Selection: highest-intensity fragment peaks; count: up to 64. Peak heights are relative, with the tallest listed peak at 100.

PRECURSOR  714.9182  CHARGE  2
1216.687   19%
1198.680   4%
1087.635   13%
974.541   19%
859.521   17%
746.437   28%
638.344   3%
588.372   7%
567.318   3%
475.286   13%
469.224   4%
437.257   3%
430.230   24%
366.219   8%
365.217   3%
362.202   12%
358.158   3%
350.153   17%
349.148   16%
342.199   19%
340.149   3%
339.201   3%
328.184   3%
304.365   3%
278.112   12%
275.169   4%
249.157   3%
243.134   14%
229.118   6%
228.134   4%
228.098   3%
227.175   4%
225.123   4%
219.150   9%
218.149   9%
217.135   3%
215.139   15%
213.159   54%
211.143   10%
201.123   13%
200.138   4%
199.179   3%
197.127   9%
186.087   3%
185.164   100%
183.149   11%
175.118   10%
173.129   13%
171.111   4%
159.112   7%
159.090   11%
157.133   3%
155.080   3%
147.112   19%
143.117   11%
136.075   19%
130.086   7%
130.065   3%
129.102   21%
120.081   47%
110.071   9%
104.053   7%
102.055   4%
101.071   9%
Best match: VIELDLGTLLSGAK
Posterior probability: 99%
Other possibilities: none
Formula: C64H113N15O21 | Monoisotopic mass: 1427.8235 Da | Matched intensity: 59% | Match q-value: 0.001 | Protein match: Uncharacterized protein (PCOR1329_LOCUS12092, A0ABN9QL59) | Precursor neutral mass: 1427.822 Da | Residues the ladder does not order: V1-I2, G7-T8
Peak annotations: 102.055 [E immonium]; 129.102 [y1-H2O]; 130.086 [y1-NH3]; 143.117 [int. LG-CO]; 147.112 [y1]; 171.111 [int. LG]; 185.164 [a2]; 197.127 [int. TL-H2O]; 199.179 [int. LL-CO]; 200.138 [y2-H2O]; 201.123 [y2-NH3]; 213.159 [b2]; 215.139 [int. TL]; 218.149 [y2]; 225.123 [int. IE-H2O]; 227.175 [int. LL]; 229.118 [int. LD]; 243.134 [int. IE]; 275.169 [y3]; 340.149 [int. ELD-H2O]; 342.199 [b3]; 358.158 [int. ELD]; 362.202 [y4]; 475.286 [y5]; 588.372 [y6]; 746.437 [y8]; 859.521 [y9]; 974.541 [y10]; 1087.635 [y11]

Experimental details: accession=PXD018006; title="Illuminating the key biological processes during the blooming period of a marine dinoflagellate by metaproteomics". Material from Prorocentrum donghaiense was analysed. Sample details: material: cells (field phytoplankton); setting: coastal sea, dinoflagellate bloom area; extract: tryptic peptides, high-pH reversed-phase fraction. enzyme=trypsin. Data were collected with HCD fragmentation on Q Exactive HF.